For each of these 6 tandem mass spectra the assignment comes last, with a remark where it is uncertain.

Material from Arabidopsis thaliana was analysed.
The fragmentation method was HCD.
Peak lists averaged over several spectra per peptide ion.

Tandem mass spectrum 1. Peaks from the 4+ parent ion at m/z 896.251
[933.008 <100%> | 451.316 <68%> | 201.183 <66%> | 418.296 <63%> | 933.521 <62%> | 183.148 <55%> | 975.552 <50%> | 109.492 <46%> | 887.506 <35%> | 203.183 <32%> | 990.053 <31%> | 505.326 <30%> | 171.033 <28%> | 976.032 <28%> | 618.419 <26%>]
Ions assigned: y1 451.316; b1 418.296; b2 505.326; b15(2+) 933.008; b15(2+) iso1 933.521
Peptide: (itraq8)-LSLYTALGGIRPSAC(cam)LPITIDVGTNNEK(itraq8) (0.60)

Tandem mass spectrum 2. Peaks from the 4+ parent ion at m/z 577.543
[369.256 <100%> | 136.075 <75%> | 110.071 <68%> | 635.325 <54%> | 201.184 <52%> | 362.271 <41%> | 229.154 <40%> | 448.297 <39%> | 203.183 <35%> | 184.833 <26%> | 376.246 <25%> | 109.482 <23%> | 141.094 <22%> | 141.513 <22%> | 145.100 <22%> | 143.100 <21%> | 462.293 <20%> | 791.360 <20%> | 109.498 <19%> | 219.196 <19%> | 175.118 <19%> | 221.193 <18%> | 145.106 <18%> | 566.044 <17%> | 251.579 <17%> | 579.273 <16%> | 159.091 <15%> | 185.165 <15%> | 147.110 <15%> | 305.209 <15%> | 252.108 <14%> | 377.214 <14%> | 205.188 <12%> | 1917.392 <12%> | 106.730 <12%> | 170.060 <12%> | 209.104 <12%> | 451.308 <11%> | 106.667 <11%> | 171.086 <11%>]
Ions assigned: y1 175.118; y3 377.214; y5 579.273; y7 791.360; b1 376.246; b4 635.325; immonium H 110.071; immonium Y 136.075; intact tag 305.209
Peptide: (itraq8)-ASGDYAIVIAHNPDSDTTR (0.90)
Backbone bonds with an ion: 6 of 18

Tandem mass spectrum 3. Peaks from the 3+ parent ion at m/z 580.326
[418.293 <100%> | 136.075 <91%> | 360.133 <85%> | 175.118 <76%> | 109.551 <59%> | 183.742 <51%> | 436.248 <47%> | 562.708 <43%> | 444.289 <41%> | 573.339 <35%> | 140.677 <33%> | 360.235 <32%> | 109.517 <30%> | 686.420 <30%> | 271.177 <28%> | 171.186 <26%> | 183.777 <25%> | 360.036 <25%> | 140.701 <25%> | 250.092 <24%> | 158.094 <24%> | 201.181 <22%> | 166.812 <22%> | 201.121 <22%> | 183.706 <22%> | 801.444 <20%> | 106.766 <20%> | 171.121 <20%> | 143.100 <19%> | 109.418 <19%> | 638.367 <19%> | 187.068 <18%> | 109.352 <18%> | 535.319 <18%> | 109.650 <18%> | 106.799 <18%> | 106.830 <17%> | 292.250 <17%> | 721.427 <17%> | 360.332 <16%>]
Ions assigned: y1 175.118; y4 444.289; y5 573.339; y6 686.420; y7 801.444; b1 418.293; b3 638.367; y1-NH3 158.094; y2-NH3 271.177; b4-H2O 721.427; immonium Y 136.075
Peptide: (itraq8)-LYGTAQDIEGVIR (0.99)
Backbone bonds with an ion: 7 of 12

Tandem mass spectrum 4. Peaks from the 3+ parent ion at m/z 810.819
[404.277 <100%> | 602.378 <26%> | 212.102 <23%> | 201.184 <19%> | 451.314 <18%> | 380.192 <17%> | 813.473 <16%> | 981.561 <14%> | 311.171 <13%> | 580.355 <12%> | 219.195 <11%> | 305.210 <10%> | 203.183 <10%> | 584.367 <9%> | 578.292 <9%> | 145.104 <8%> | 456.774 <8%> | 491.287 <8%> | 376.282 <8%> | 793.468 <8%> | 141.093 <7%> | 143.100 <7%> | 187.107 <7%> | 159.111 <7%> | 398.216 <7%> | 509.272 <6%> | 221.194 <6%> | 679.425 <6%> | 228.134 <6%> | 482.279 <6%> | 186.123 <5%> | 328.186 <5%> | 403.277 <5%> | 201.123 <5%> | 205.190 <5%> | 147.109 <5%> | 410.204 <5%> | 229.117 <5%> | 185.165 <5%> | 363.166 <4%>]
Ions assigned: y1 451.314; y2 580.355; y3 679.425; y4 793.468; b1 404.277; b3 602.378; b5 813.473; b3-H2O 584.367; b7-H2O 981.561; a1 376.282; VS-CO internal 159.111; VS internal 187.107; DL-CO internal 201.123; PN internal 212.102; IN internal 228.134; DL internal 229.117; PNV internal 311.171; VDL internal 328.186; PTPN internal 410.204; PTPNV internal 509.272; intact tag 305.210
Peptide: (itraq8)-VPTPNVSVVDLVINVEK(itraq8) (0.90)
Backbone bonds with an ion: 7 of 16

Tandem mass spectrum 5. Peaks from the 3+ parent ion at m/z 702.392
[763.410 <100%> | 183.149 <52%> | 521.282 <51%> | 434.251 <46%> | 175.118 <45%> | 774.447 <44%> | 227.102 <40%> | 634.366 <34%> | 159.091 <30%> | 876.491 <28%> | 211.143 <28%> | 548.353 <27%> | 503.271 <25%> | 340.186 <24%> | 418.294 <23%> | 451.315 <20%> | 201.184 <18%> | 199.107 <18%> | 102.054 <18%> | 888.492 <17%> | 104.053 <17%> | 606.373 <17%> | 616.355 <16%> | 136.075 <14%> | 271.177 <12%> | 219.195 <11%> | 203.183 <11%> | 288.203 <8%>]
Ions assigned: y1 175.118; y2 288.203; y4 548.353; y6 774.447; y7 888.492; b1 434.251; b2 521.282; b3 634.366; b4 763.410; b5 876.491; y2-NH3 271.177; b2-H2O 503.271; b3-H2O 616.355; a3 606.373; LP-CO internal 183.149; PE-CO internal 199.107; LP internal 211.143; PE internal 227.102; ELP internal 340.186; immonium E 102.054; immonium M 104.053
Peptide: (itraq8)-ESIELPLMNPELFLR (0.99)
Backbone bonds with an ion: 10 of 14

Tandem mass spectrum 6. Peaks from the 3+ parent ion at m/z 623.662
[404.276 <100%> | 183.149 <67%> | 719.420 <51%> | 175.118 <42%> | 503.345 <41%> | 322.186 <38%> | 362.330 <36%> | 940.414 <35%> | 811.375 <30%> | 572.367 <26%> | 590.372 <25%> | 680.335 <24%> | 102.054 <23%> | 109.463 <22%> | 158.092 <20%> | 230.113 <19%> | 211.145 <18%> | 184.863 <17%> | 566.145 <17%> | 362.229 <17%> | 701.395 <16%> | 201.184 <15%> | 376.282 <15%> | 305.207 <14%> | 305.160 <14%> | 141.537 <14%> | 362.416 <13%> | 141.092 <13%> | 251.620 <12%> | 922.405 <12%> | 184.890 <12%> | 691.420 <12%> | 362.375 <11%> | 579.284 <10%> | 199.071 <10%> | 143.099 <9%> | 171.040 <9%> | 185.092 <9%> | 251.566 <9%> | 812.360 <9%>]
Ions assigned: y1 175.118; y2 322.186; y4 579.284; y5 680.335; y6 811.375; y7 940.414; b1 404.276; b2 503.345; b3 590.372; b4 719.420; y1-NH3 158.092; y2-NH3 305.160; y7-H2O 922.405; b3-H2O 572.367; a1 376.282; a4 691.420; PI-CO internal 183.149; PI internal 211.145; TQ internal 230.113; immonium E 102.054; intact tag 305.207
Peptide: (itraq8)-VVSEPIEMTQEFR (0.99)
Backbone bonds with an ion: 10 of 12